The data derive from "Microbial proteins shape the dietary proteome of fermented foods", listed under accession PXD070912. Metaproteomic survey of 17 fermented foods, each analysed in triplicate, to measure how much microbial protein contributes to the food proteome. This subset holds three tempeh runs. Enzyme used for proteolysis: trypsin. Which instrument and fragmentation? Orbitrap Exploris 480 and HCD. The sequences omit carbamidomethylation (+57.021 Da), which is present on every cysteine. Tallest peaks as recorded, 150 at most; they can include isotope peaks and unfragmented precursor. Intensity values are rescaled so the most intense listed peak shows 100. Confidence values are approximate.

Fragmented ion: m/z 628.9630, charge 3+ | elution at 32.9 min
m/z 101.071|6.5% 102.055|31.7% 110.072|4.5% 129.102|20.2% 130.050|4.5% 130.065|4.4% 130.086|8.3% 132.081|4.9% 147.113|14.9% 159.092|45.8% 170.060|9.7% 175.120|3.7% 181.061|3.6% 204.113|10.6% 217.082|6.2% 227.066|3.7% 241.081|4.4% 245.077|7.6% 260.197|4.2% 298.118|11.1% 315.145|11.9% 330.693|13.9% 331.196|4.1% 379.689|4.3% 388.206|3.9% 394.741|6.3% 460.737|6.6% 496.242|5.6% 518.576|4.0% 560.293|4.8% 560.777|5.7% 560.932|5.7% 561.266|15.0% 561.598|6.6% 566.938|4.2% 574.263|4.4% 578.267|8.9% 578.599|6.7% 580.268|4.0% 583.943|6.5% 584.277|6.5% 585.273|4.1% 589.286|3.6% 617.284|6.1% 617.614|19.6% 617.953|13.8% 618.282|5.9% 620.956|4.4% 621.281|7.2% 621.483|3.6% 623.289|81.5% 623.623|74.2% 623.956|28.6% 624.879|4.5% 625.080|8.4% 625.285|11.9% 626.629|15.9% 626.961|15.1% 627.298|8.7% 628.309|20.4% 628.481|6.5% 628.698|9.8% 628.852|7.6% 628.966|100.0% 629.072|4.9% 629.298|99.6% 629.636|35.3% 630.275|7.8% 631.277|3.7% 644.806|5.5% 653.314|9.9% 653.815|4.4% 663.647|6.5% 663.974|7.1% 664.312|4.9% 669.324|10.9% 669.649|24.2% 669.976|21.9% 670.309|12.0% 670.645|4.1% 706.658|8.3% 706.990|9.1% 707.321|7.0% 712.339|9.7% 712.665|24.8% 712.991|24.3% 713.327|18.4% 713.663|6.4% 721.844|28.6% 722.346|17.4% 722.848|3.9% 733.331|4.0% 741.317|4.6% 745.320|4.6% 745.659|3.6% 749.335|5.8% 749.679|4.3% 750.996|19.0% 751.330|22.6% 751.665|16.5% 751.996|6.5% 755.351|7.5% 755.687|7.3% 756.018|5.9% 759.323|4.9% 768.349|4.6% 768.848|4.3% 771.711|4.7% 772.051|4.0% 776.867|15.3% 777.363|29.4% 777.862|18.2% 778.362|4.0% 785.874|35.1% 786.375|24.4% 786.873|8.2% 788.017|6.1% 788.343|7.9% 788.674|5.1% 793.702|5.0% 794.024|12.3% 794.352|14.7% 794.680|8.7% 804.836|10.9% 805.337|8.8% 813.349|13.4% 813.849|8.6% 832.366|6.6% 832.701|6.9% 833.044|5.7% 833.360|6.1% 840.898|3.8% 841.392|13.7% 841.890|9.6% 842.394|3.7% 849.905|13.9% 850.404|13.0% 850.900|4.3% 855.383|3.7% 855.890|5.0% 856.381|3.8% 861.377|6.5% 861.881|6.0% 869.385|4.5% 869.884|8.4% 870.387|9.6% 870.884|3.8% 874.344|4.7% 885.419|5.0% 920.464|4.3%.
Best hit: WQQHQQESCREQLK
Assignment confidence: 99%
Formula: C78H121N27O26S
Intensity explained: 54%
Backbone bonds with an ion: 8 of 13
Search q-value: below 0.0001
Observed mass: 1883.867 Da
Fragment annotation: y1 at 147.113, y2 at 260.197, y7 at 920.464, y7++ at 460.737, y9++ at 589.286, y10++ at 653.314, y11++ at 721.844, y12++ at 785.874, y13++ at 849.905, y13+++ at 566.938, b2 at 315.145, b4 at 580.268, b12++ at 813.349, b13++ at 869.884, y1-H2O at 129.102, y1-NH3 at 130.086, y10-NH3++ at 644.806, y12-H2O++ at 776.867, y12-NH3++ at 777.363, y13-H2O++ at 840.898, y13-NH3++ at 841.392, b2-NH3 at 298.118, b12-NH3++ at 804.836, b13-NH3++ at 861.377, p-NH3+++ at 623.289, p+++ at 628.966, internal ES at 217.082, imm. Q at 101.071, imm. E at 102.055, imm. H at 110.072, imm. W at 159.092, p-NH3+++ M+1 at 623.623, p-NH3+++ M+2 at 623.956, p+++ M+1 at 629.298, p+++ M+2 at 629.636, y10++ M+1 at 653.815, y11++ M+1 at 722.346, y11++ M+2 at 722.848, y12-NH3++ M+1 at 777.862, y12-NH3++ M+2 at 778.362, y12++ M+1 at 786.375, y12++ M+2 at 786.873, b12-NH3++ M+1 at 805.337, b12++ M+1 at 813.849, y13-NH3++ M+1 at 841.890, y13-NH3++ M+2 at 842.394, y13++ M+1 at 850.404, y13++ M+2 at 850.900, b13-NH3++ M+1 at 861.881, b13++ M+1 at 870.387, b13++ M+2 at 870.884